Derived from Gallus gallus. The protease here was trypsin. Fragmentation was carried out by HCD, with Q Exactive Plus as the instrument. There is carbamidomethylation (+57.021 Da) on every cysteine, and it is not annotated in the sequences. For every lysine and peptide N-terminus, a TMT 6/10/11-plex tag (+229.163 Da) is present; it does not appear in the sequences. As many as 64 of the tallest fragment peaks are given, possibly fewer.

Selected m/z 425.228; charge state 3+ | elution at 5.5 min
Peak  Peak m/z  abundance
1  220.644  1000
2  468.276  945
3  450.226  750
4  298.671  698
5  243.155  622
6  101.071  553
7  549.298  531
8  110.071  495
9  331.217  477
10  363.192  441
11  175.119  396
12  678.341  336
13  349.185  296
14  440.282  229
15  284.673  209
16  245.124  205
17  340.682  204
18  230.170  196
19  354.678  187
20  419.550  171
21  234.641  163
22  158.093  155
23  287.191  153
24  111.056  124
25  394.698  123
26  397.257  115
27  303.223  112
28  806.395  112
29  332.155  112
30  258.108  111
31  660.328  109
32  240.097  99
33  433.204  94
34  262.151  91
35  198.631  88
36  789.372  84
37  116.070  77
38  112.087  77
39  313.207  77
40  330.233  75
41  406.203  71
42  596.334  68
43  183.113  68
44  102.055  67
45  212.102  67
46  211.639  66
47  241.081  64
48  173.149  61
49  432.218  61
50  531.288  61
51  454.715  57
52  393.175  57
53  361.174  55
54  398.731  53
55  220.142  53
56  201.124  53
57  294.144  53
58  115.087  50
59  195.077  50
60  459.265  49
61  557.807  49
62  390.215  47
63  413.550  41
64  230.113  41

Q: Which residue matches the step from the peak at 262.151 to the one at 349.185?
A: The step is 87.034; serine (S) has residue mass 87.032 and matches it.

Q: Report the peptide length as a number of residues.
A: Peptide length = 9 residues.

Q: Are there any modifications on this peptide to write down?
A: No, there is none to report.

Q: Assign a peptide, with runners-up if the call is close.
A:
* THQEVTSSR 99%

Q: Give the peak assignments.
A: 175.119: y1 | 262.151: y2 | 349.185: y3 | 450.226: y4 | 549.298: y5 | 678.341: y6 | 806.395: y7 | 331.217: b1 | 468.276: b2 | 234.641: b2++ | 596.334: b3 | 298.671: b3++ | 363.192: b4++ | 158.093: y1-NH3 | 245.124: y2-NH3 | 332.155: y3-NH3 | 432.218: y4-H2O | 433.204: y4-NH3 | 531.288: y5-H2O | 660.328: y6-H2O | 789.372: y7-NH3 | 394.698: y7-H2O++ | 354.678: b4-NH3++ | 303.223: a1 | 440.282: a2 | 419.550: precursor-NH3+++ | 183.113: internal VT-H2O | 201.124: internal VT | 230.113: internal QE-CO | 240.097: internal QE-H2O | 258.108: internal QE | 101.071: immonium Q | 102.055: immonium E | 110.071: immonium H | 112.087: immonium R-NH3 | 230.170: tag ion